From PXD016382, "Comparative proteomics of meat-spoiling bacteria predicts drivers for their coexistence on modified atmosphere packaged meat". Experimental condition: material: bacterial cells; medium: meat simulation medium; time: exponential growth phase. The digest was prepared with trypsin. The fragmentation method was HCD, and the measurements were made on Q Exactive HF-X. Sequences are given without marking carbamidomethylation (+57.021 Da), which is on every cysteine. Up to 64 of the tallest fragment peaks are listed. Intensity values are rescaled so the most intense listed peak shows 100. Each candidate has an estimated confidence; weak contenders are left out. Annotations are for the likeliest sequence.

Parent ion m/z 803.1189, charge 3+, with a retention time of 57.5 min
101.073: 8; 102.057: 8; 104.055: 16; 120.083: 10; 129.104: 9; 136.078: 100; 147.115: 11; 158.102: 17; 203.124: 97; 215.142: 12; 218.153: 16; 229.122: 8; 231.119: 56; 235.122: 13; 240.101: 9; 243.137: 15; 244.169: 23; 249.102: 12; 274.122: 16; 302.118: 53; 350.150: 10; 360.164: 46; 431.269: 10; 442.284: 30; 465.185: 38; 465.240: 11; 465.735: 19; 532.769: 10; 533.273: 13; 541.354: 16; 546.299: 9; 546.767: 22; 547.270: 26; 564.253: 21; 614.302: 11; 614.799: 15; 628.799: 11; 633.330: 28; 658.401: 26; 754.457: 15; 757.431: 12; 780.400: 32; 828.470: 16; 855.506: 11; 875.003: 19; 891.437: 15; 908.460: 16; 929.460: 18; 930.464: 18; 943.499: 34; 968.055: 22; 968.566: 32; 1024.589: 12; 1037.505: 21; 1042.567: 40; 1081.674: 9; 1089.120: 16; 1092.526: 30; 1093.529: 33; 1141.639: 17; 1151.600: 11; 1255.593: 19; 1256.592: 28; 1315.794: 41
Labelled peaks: 147.115 (y1 +K) | 244.169 (y2 +P) | 754.457 (y7) | 855.506 (y8 +T) | 1081.674 (y10 +LL) | 1315.794 (y12 +PH) | 658.401 (y12^2+) | 875.003 (y16^2+) | 968.055 (y18^2+ +SV) | 1024.589 (y19^2+ +L) | 1089.120 (y20^2+ +E) | 231.119 (b2 +MV) | 360.164 (b3 +E) | 129.104 (y1-H2O) | 203.124 (a2) | 215.142 (int. LT) | 229.122 (int. VE) | 235.122 (int. PH) | 243.137 (int. EL) | 102.057 (imm E) | 104.055 (imm M) | 136.078 (imm Y)
Candidate: MVELSVYNGVPHLLTPVVTNPK (confidence 99%)
Modifications: none; Calculated mass: 2406.2981 Da; Precursor mass error: +15.3 ppm; Matched intensity: 41%; Bond coverage: 10 of 21; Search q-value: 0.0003; Neutral mass: 2406.335 Da; Order taken from the database: M1-V2, S5-V6, Y7-V10, P11-H12, P16-N20
Likely interfering peptide: DWYVVDATDVPLGR (2+), giving 302.118 (b2) | 442.284 (y4) | 465.185 (b3) | 541.354 (y5) | 564.253 (b4) | 757.431 (y7) | 828.470 (y8) | 943.499 (y9) | 1042.567 (y10) | 1141.639 (y11)